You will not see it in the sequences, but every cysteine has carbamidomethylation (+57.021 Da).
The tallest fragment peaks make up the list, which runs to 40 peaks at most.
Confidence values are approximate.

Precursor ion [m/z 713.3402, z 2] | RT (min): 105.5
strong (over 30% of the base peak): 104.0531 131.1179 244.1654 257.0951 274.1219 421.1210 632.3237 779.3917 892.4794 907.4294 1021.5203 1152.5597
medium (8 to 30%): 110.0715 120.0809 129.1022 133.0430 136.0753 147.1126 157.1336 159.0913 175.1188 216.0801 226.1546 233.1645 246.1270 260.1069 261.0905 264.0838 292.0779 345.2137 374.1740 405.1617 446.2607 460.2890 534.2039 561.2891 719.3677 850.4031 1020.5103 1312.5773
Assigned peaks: {"y1 +K": 147.1126, "y2 +P": 244.1654, "y3 +T": 345.2137, "y4 +T": 446.2607, "y5 +D": 561.2891, "y6 +A": 632.3237, "y7 +F": 779.3917, "y8 +L": 892.4794, "y9 +E": 1021.5203, "y10 +M": 1152.5597, "b2 +IC": 274.1219, "b3 +M": 405.1617, "b4 +E": 534.2039, "y1-H2O": 129.1022, "y2-H2O": 226.1546, "a2": 246.1270, "int ME": 261.0905, "int CM-CO": 264.0838, "int CM": 292.0779, "int MEL": 374.1740, "int CME": 421.1210, "Imm-M": 104.0531, "Imm-F": 120.0809, "Imm-C(cam)": 133.0430}
Shortlist:
- ICMELFADTTPK - 0.99
PTMs: only the fixed ones
Chemical formula: C62H100N14O20S2
Error: -1.5 ppm
Matched intensity: 69%
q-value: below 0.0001
Observed mass: 1424.666 Da

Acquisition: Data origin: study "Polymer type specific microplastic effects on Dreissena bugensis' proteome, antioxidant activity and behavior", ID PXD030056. Biological source: Dreissena rostriformis bugensis. Digestive gland lysed in urea/thiourea/CHAPS buffer, sonicated, reduced, alkylated and trypsin-digested in solution; nano-LC on PepMap C18 (50 cm) with 170 min gradient; Q Exactive HF-X data-dependent acquisition, top 15. Conditions of this sample: material: digestive gland. Protein digestion was performed with trypsin. Instrument used: Q Exactive HF-X.